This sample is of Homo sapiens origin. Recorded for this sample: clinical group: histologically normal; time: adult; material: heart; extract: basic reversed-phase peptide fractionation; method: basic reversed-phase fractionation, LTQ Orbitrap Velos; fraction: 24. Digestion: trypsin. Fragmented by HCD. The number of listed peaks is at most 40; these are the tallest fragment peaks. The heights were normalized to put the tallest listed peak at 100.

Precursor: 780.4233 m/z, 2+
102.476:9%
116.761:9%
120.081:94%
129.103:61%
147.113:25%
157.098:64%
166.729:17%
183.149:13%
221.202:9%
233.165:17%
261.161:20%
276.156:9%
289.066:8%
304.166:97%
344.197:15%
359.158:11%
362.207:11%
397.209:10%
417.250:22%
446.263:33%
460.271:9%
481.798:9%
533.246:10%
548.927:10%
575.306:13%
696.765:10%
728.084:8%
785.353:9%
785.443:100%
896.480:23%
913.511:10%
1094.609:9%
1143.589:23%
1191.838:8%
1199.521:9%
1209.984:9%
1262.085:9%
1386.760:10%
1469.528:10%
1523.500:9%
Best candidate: (+43.01)-IFLTEQPLEGLEK [0.99]
Calculated mass: 1558.8243 Da; Mass error: +5.0 ppm; Bonds covered: 8 of 12; From protein: Dystrophin (DMD, P11532); Location: 2871-2883; Taxon: Homo sapiens
Ions assigned: {"F immonium": 120.081, "a(1)": 129.103, "y(1)": 147.113, "b(1)": 157.098, "int. FL-CO": 233.165, "int. FL": 261.161, "y(2)": 276.156, "b(2)": 304.166, "int. FLT-H2O": 344.197, "int. TEQ": 359.158, "int. FLT": 362.207, "int. PLEG": 397.209, "b(3)": 417.250, "y(4)": 446.263, "y(5)": 575.306, "y(7)": 785.443, "y(8)-NH3": 896.480, "y(10)": 1143.589}